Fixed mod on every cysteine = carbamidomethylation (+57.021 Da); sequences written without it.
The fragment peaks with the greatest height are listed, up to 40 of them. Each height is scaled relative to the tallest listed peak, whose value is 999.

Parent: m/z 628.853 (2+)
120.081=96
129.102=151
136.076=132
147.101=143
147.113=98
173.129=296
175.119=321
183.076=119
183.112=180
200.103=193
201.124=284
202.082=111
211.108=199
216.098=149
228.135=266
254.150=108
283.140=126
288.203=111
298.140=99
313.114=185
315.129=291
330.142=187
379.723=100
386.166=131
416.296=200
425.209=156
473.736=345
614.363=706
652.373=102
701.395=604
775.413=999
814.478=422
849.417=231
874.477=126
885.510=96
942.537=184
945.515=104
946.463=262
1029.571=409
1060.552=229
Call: LNSGALSPGITAR
Confidence in the match: almost certain, 99%
Alternatives: n/a
Modified residues: none; Chemical formula: C53H93N17O18; Bond coverage: 7 of 12; Source protein: Ion transport domain-containing protein (CHLRE_02g112200v5, A0A2K3E314); Organism: Chlamydomonas reinhardtii; Neutral mass: 1255.691 Da; Order not shown by the fragments: L1-N2, P8-A12
What each peak is: 175.119: y1, 211.108: b2-NH3, 216.098: SGA internal, 228.135: b2, 298.140: b3-NH3, 330.142: NSGA internal, 614.363: y6, 701.395: y7, 814.478: y8, 885.510: y9, 942.537: y10, 1029.571: y11

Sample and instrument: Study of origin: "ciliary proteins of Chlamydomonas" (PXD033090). The material is from Chlamydomonas reinhardtii. Sample conditions: strain: 21gr (CC-1690, mt+); genotype: wild type; material: cilia. enzyme=trypsin. Fragment spectra were generated by HCD and measured on Q Exactive HF.